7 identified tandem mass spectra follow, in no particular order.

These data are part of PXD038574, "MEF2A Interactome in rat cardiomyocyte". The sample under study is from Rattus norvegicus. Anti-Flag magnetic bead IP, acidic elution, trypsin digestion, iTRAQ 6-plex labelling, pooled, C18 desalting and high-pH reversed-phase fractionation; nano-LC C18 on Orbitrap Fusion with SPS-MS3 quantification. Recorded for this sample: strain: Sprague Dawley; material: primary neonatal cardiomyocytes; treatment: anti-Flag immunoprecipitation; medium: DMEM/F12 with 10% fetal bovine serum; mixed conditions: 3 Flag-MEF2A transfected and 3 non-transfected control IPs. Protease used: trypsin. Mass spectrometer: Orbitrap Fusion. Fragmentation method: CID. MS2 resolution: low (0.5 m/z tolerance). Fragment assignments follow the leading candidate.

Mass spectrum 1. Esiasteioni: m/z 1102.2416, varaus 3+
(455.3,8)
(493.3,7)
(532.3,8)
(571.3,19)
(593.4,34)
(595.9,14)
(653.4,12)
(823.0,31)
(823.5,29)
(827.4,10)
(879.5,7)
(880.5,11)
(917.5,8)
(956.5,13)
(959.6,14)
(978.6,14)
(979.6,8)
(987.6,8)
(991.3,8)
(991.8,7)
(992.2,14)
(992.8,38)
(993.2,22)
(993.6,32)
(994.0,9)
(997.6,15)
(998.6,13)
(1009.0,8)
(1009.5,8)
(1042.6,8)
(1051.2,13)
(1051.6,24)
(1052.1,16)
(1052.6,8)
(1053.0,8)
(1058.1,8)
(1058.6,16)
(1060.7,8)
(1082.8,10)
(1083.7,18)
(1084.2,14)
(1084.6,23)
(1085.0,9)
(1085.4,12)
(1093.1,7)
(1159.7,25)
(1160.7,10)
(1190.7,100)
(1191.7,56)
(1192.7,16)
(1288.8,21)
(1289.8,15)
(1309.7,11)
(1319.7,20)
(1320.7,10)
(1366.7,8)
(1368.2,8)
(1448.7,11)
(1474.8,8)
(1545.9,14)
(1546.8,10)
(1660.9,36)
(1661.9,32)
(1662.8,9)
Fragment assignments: y3 +MAK[iTRAQ8plex] 653.4 | y6 +PEV 978.6 | y8 +PD 1190.7 | y8^2+ 595.9 | y9 +E 1319.7 | y10 +E 1448.7 | y12^2+ +PV 823.0 | y13^2+ +D 880.5 | y15^2+ +WA 1009.0 | b6 959.6 | b7 +T 1060.7 | b8 +V 1159.7 | b9 +E 1288.8 | b10 +W 1474.8 | b11 +A 1545.9 | b12 +D 1660.9 | b13^2+ +P 879.5 | b16^2+ +VEE 1058.1 | b7-H2O 1042.6 | y6 iso1 979.6 | b8 iso1 1160.7 | y8 iso1 1191.7 | b9 iso1 1289.8 | y9 iso1 1320.7 | b11 iso1 1546.8 | b12 iso1 1661.9
Possible identities:
* [iTRAQ8plex]-VWGNVVTVEWADPVEEPDPEVMAK[iTRAQ8plex] - 0.99
Observed mass: 3303.703 Da

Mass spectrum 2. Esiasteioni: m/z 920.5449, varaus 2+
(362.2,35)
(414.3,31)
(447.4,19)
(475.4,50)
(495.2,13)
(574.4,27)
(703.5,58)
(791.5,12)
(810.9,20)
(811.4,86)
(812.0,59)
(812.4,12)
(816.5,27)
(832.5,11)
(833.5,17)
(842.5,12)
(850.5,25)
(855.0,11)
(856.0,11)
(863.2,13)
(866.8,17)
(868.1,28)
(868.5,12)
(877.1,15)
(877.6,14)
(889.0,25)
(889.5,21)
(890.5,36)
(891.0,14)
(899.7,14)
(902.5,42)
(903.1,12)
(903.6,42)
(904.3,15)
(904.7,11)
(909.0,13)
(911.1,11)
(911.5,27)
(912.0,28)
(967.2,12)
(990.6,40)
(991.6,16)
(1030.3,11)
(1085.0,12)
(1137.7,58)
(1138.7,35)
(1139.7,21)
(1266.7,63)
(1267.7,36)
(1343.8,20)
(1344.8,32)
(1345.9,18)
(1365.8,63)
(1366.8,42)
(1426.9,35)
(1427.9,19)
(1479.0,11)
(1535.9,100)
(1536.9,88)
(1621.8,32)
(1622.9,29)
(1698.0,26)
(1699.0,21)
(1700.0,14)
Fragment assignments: y4 414.3 | y6 +GK[iTRAQ8plex] 903.6 | y7 +S 990.6 | y8 +F 1137.7 | y9 +E 1266.7 | y10 +V 1365.8 | y11 +I 1479.0 | b1 +[iTRAQ8plex]-G 362.2 | b2 +I 475.4 | b3 +V 574.4 | b4 +E 703.5 | b5 +F 850.5 | b8 +SGK[iTRAQ8plex] 1426.9 | b5-H2O 832.5 | a2 447.4 | b11^2+ or b5-NH3 833.5 | parent-H2O^2+ 911.5 | y7 iso1 991.6 | y8 iso1 1138.7 | y9 iso1 1267.7 | y10 iso1 1366.8 | b8 iso1 1427.9
Possible identities:
* [iTRAQ8plex]-GIVEFSGK[iTRAQ8plex]PAAR - 0.99
Observed mass: 1839.075 Da

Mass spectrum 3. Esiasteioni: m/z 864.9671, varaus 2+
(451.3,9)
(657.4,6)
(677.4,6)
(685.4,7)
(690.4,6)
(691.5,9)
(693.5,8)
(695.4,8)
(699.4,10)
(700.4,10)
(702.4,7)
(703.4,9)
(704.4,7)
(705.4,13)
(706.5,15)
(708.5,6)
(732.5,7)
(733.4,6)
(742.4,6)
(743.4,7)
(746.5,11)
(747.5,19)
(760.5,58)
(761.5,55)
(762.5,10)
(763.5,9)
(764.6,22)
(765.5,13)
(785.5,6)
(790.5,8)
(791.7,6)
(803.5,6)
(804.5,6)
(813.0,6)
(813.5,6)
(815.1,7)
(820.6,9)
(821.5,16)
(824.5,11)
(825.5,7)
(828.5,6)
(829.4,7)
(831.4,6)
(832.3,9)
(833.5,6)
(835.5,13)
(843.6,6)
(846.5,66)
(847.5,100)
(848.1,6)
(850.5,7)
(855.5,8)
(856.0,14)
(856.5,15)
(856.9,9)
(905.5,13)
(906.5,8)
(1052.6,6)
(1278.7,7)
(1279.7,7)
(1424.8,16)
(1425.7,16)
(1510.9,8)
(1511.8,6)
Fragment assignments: y1 +K[iTRAQ8plex] 451.3 | y3 +MI 695.4 | y4 +E 824.5 | y6 +ID 1052.6 | b4 790.5 | b5 +D 905.5 | b8 +EMI 1278.7 | parent-H2O^2+ 856.0 | y4 iso1 825.5 | b5 iso1 906.5 | b8 iso1 1279.7
Possible identities:
* [iTRAQ8plex]-NEEIDEMIK[iTRAQ8plex] - 0.90
Observed mass: 1727.920 Da

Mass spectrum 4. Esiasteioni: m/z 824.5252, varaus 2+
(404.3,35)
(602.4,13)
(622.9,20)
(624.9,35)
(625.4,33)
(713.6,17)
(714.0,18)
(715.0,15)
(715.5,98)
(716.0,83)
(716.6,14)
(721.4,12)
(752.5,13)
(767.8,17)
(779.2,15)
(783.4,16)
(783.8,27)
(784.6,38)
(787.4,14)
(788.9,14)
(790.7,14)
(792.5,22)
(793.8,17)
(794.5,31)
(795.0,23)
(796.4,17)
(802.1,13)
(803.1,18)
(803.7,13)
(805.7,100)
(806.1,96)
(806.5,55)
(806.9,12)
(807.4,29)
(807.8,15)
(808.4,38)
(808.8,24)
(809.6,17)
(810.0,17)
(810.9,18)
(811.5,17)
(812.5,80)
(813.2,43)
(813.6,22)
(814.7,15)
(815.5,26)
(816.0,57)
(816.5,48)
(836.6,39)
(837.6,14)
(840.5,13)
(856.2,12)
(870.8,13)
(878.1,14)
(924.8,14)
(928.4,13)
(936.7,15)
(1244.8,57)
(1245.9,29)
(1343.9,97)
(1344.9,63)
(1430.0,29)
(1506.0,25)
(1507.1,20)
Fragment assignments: y5 602.4 | y6 +L 715.5 | y7 +P 812.5 | y8 +K[iTRAQ8plex] 1244.8 | y8^2+ 622.9 | b1 +[iTRAQ8plex]-V 404.3 | b2 +K[iTRAQ8plex] 836.6 | parent-H2O^2+ 816.0 | parent-NH3^2+ 816.5 | b2 iso1 837.6 | y8 iso1 1245.9
Possible identities:
* [iTRAQ8plex]-VK[iTRAQ8plex]PLLNSIR - 0.90
Observed mass: 1647.036 Da

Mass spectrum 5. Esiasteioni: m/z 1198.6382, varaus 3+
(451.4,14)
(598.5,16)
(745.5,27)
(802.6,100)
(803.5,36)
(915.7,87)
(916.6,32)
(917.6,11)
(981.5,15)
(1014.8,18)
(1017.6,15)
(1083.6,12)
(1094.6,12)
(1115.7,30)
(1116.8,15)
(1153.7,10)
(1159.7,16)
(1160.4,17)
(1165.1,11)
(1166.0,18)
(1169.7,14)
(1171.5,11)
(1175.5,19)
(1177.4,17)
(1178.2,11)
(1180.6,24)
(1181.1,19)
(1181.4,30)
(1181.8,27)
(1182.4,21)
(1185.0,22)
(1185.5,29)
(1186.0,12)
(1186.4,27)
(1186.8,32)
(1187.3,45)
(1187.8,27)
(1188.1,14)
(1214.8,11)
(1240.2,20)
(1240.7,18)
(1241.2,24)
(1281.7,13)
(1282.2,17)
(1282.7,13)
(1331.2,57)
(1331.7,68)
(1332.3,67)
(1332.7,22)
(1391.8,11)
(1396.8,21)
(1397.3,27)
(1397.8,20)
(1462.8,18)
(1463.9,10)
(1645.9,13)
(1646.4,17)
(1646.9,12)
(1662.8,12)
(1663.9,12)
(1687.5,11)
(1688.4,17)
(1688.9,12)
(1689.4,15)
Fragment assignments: y1 +K[iTRAQ8plex] 451.4 | y2 +F 598.5 | y3 +F 745.5 | y4 +G 802.6 | y5 +I 915.7 | y6 +V 1014.8 | y7 +T 1115.7 | y8 +V 1214.8 | b8 1017.6 | b12 1391.8 | b13 +A 1462.8 | b15 +AE 1662.8 | b18^2+ +SLV 981.5 | b23^2+ 1240.2 | b22-H2O^2+ 1181.8 | b24-H2O^2+ 1281.7 | b25-H2O^2+ 1331.2 | y5 iso1 916.6 | y7 iso1 1116.8 | b13 iso1 1463.9 | b15 iso1 1663.9
Possible identities:
* [iTRAQ8plex]-TGPAATTLSDTAAAESLVDSSEVTVIGFFK[iTRAQ8plex] - 0.90
Observed mass: 3592.893 Da

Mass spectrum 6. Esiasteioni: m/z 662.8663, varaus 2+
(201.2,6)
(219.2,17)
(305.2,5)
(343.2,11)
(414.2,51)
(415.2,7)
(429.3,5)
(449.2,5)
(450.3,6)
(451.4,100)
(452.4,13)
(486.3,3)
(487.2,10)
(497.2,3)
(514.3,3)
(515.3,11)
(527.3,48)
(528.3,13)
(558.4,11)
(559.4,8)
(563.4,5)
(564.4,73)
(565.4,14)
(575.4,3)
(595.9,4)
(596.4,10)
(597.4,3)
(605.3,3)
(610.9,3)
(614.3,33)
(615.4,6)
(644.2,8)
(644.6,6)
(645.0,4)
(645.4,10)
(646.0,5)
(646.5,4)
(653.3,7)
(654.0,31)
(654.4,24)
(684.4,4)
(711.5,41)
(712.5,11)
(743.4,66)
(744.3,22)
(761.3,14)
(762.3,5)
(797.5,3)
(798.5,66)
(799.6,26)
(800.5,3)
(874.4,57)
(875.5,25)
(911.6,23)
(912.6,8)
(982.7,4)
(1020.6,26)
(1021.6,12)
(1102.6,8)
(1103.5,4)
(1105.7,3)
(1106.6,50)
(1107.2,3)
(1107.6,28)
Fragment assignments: y1 +K[iTRAQ8plex] 451.4 | y2 +L 564.4 | y3 +F 711.5 | y4 +S 798.5 | y5 +L 911.6 | y6 +A 982.7 | b3 +[Acetyl]-GDQ 343.2 | b4 +A 414.2 | b5 +L 527.3 | b6 +S 614.3 | b7 +F 761.3 | b8 +L 874.4 | b6-H2O 596.4 | b7-H2O 743.4 | parent-H2O^2+ 654.0 | b4 iso1 415.2 | y1 iso1 452.4 | b5 iso1 528.3 | y2 iso1 565.4 | b6 iso1 615.4 | y3 iso1 712.5 | b7 iso1 762.3 | y4 iso1 799.6 | b8 iso1 875.5 | y5 iso1 912.6
Possible identities:
* [Acetyl]-GDQALSFLK[iTRAQ8plex] - 0.99
Observed mass: 1323.718 Da

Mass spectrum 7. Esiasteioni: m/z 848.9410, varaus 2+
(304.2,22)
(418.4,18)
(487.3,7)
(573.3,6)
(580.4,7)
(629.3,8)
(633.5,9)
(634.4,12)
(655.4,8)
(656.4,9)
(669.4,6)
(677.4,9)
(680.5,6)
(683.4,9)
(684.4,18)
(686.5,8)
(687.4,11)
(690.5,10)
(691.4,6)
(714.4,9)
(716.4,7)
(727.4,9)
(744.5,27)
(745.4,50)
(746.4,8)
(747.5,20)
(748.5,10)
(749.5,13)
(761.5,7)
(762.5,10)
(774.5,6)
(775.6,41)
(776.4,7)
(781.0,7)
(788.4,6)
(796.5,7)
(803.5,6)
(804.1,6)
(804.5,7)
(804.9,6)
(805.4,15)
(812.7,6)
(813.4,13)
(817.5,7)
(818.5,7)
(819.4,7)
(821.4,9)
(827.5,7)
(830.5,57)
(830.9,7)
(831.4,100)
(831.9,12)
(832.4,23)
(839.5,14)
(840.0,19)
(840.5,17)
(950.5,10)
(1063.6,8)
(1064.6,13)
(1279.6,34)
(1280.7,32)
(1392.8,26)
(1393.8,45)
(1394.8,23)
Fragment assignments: y2 +ER 304.2 | y5 +LTD 633.5 | y6 +E 762.5 | y8 +TS 950.5 | y9 +L 1063.6 | y11 +SE 1279.6 | b1 +[iTRAQ8plex]-I 418.4 | b3 +SE 634.4 | b4 +L 747.5 | b7 +TSE 1064.6 | b10 +LTD 1393.8 | y6-H2O 744.5 | b2-H2O 487.3 | b5-H2O 830.5 | parent-H2O^2+ 840.0 | b4 iso1 748.5 | y11 iso1 1280.7 | b10 iso1 1394.8
Possible identities:
* [iTRAQ8plex]-ISELTSELTDER - 0.99
Observed mass: 1695.867 Da